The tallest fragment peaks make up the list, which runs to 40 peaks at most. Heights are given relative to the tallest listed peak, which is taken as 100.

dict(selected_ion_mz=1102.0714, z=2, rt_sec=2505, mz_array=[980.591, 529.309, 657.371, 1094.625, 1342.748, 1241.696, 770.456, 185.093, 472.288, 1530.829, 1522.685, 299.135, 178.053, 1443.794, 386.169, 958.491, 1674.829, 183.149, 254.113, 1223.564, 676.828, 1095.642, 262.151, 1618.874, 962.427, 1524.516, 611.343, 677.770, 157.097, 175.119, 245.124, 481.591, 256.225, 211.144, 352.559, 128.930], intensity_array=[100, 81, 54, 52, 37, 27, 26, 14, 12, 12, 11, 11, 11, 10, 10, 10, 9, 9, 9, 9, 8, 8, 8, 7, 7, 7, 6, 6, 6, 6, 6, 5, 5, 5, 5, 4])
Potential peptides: {"LSSPSNSSTTFNPLLQGPISR": "high, 99%"}
Mods: none
Elemental formula: C95H155N27O33
Monoisotopic mass: 2202.1281 Da
Bond coverage: 13 of 20
Source protein: Uncharacterized protein (DDB_G0279039, Q54XC9)
Position in protein: 345-365
Measured neutral mass: 2202.128 Da
Order taken from the database: L1-S3, P4-S7, P13-L14, P18-I19
Fragment matches: 157.097 = int SP-CO, 175.119 = y1, 183.149 = int PL-CO, 185.093 = int SP, 211.144 = int PL, 245.124 = y2-NH3, 262.151 = y2, 299.135 = int PSN, 386.169 = int SPSN, 472.288 = y4, 529.309 = y5, 657.371 = y6, 770.456 = y7, 958.491 = y18^2+, 962.427 = b10, 980.591 = y9, 1094.625 = y10, 1223.564 = b12, 1241.696 = y11, 1342.748 = y12, 1443.794 = y13, 1530.829 = y14, 1674.829 = b16

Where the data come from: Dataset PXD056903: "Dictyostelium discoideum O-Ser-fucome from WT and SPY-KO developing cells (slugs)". Derived from Dictyostelium discoideum. Sample conditions: strain: AX3; genotype: wild type; treatment: immunoprecipitation with anti-O-Ser-fucose antibody; extract: anti-FOS immunoprecipitate. Proteins were subjected to digestion with trypsin. For these measurements the instrument was Q Exactive Plus and fragmentation was done by HCD.